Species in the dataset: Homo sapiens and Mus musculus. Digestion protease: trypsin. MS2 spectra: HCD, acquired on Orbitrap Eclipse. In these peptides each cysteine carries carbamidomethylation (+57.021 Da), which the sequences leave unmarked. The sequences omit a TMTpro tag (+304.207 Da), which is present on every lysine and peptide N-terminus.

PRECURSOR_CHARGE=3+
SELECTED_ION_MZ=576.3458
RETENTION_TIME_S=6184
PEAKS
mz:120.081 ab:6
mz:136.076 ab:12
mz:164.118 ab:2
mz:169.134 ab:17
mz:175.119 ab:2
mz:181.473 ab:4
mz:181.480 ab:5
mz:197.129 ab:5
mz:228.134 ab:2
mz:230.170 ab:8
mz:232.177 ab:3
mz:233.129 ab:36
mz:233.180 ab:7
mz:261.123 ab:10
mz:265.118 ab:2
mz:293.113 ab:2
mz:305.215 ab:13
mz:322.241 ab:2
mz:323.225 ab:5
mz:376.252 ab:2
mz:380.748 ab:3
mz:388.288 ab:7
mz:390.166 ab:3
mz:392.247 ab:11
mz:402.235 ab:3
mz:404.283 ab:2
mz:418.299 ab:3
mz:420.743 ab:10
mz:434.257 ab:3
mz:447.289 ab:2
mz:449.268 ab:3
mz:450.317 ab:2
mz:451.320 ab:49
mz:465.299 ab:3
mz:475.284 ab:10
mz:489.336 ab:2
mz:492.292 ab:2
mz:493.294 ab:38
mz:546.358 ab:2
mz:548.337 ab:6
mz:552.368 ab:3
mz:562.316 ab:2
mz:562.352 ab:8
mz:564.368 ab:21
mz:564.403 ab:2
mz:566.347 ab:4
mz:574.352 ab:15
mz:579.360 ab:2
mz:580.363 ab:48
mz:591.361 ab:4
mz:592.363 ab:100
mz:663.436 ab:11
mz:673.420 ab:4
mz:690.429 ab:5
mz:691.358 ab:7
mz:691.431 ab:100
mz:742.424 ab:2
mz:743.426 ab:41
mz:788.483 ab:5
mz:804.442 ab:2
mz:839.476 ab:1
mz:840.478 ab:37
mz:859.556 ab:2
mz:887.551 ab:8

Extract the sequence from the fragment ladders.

Given a precursor m/z of 576.3458 and a charge of 3+, the neutral mass equals 1726.016 Da.

y ladder as read from the C-terminus, with water plus a proton (19.018) as the base:
y1 451.320: +432.302 = K(+304.21)
y2 580.363: +129.043 = E
y3 743.426: +163.063 = Y
y4 840.478: +97.052 = P
Whole peptide (MH+) minus the last y ion: 886.54 = an unresolved gap

From a start of one proton (1.007), the b ions read from the N-terminal end:
b1 392.247: +391.240 = S with the terminal +304.21
b2 493.294: +101.047 = T
b3 592.363: +99.069 = V
b4 691.431: +99.068 = V
b5 788.483: +97.052 = P
b6 887.551: +99.068 = V

The matched peptide is STVVPVPYEK, calculated mass 1726.016 Da.

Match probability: 99%
Fragment annotation:
m/z 691.431: b(4)+
m/z 592.363: b(3)+
m/z 451.320: y(1)+
m/z 580.363: y(2)+
m/z 743.426: y(3)+
m/z 493.294: b(2)+
m/z 840.478: y(4)+
m/z 233.129: int PY-CO
m/z 564.368: a(3)+
m/z 169.134: int VP-CO
m/z 574.352: b(3)-H2O+
m/z 305.215: whole tag
m/z 136.076: imm. Y
m/z 663.436: a(4)+
m/z 392.247: b(1)+
m/z 261.123: int PY
m/z 475.284: b(2)-H2O+
m/z 420.743: y(4)++
m/z 562.352: y(2)-H2O+
m/z 887.551: b(6)+
m/z 197.129: int VP
m/z 788.483: b(5)+
m/z 673.420: b(4)-H2O+
m/z 465.299: a(2)+
m/z 390.166: int PYE
m/z 859.556: a(6)+
m/z 265.118: int YE-CO
m/z 293.113: int YE